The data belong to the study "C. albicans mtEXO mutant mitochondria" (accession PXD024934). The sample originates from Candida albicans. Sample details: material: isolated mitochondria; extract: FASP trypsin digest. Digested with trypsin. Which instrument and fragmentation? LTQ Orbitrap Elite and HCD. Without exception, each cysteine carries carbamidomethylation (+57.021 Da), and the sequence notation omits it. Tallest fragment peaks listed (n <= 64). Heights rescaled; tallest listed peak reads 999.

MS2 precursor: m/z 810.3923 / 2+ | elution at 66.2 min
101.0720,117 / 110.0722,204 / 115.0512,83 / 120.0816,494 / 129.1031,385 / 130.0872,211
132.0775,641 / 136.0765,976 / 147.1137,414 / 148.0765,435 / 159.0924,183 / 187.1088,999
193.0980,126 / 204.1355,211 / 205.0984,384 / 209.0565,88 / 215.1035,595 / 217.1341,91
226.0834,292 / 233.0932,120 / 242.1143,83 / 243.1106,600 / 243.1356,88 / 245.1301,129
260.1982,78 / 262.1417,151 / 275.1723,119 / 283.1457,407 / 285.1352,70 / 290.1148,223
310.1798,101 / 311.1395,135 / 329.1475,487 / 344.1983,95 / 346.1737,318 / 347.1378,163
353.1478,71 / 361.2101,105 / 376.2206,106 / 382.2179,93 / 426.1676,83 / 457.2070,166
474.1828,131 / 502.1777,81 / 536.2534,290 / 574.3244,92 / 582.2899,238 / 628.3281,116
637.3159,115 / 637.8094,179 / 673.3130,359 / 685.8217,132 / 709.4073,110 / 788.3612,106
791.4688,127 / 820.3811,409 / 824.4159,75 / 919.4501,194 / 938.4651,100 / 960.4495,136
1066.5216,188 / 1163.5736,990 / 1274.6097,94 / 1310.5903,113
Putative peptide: DVNQPFVFHCTAGK, probability 99%
Mods: only the fixed ones; Error: +8.5 ppm; Intensity explained: 58%; Source protein: Tyrosine specific protein phosphatases domain-containing protein (CAALFM_C500750CA, A0A1D8PN11); Protein positions: 492-505; Species: Candida albicans; Precursor neutral mass: 1618.770 Da
Annotated peaks:
101.0720 Imm-Q
110.0722 Imm-H
120.0816 Imm-F
129.1031 y_1-H2O
130.0872 y_1-NH3
147.1137 y_1
187.1088 a_2
204.1355 y_2
215.1035 b_2
217.1341 internal PF-CO
243.1106 internal NQ
245.1301 internal PF
275.1723 y_3
285.1352 internal FH
311.1395 b_3-H2O
329.1475 b_3
344.1983 internal PFV
376.2206 y_4
457.2070 b_4
536.2534 y_5
582.2899 y_10++
628.3281 internal PFVFH
637.3159 y_11-H2O++
637.8094 y_11-NH3++
673.3130 y_6
788.3612 internal PFVFHC
820.3811 y_7
919.4501 y_8
1066.5216 y_9
1163.5736 y_10
1274.6097 y_11-NH3
Probable second peptide in the scan: YFDEQNSYNVVDK (2+), giving y_2 262.1417, y_3 361.2101, b_3 426.1676, y_5 574.3244, y_7 824.4159, y_8 938.4651, y_11 1310.5903